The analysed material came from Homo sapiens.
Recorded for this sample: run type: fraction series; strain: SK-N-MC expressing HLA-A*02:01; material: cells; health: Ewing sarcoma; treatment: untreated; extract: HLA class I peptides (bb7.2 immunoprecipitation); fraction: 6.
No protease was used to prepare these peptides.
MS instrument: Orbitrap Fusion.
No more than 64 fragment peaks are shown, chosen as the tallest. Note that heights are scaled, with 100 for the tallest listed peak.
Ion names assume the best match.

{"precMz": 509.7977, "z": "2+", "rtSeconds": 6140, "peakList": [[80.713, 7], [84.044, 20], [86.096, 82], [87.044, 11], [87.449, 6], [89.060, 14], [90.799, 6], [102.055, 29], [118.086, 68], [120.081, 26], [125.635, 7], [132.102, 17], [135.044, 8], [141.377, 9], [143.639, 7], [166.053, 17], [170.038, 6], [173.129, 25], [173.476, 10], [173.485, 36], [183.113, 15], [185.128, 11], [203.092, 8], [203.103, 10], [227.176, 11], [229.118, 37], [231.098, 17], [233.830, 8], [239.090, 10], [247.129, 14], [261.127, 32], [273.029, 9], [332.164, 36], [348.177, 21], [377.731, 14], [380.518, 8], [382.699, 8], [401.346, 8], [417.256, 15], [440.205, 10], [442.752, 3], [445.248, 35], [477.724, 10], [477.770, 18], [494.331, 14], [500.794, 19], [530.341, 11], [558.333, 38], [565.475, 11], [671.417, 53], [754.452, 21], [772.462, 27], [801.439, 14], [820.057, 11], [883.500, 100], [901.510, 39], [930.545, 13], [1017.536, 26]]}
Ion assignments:
y1 +V 118.086
y2 +E 247.129
y3 +T 348.177
b2 +M[Oxidation]L 261.127
b3 +A 332.164
b4 +I 445.248
b5 +L 558.333
b6 +L 671.417
b7 +T 772.462
b8 +E 901.510
y2-H2O 229.118
b5-CH4SO 494.331
b7-H2O 754.452
b8-H2O 883.500
a4 417.256
a5 530.341
p-H2O++ 500.794
int LA 185.128
int TE-CO 203.103
int IL 227.176
int TE 231.098
imm E-H2O 84.044
imm L/I 86.096
imm E 102.055
Candidate sequences:
- M[Oxidation]LAILLTEV 99%
Formula: C46H83N9O14S
Cleavages seen: 7 of 8
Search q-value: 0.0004
Order not shown by the fragments: M1-L2